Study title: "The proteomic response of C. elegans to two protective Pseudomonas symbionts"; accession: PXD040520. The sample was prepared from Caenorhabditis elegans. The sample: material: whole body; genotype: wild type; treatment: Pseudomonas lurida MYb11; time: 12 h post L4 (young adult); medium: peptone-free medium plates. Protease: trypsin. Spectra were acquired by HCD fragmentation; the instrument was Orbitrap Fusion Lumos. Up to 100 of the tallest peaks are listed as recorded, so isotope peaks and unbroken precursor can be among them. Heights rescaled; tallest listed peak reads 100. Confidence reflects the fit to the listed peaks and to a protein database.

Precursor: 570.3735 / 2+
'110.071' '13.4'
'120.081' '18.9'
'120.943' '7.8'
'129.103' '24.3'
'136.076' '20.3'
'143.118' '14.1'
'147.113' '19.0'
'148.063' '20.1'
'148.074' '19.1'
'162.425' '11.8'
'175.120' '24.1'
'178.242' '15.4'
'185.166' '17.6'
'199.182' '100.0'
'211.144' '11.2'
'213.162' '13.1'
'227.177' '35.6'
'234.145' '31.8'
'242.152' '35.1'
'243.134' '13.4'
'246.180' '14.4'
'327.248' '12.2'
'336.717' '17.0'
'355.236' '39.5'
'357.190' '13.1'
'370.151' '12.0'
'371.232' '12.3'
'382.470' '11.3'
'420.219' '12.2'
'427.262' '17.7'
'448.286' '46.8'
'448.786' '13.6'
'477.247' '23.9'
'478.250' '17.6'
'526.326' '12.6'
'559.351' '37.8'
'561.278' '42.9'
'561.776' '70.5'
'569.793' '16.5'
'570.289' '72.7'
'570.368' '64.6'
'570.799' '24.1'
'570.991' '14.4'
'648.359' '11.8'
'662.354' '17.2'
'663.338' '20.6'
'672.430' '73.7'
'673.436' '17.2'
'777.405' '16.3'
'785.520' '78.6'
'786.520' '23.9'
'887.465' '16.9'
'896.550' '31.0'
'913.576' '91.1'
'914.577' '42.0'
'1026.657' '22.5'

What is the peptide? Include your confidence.
#1 ILQILAEIVK, probability 99%

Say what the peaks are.
a2 199.182
y8 913.576
y7 785.520
y6 672.430
y8-H2O++ 448.286
y8 isotope 914.577
b3 355.236
y5 559.351
b2 227.177
int LQ 242.152
y8-NH3 896.550
y1-H2O 129.103
y7 isotope 786.520
y9 1026.657
y1 147.113
int IV-CO 185.166
y6 isotope 673.436
y6++ 336.717
y2 246.180
y8-H2O++ isotope 448.786
int EI 243.134
int IV 213.162

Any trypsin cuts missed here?
No missed cleavages.

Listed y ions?
y1, y2, y5, y6, y7, y8 and y9.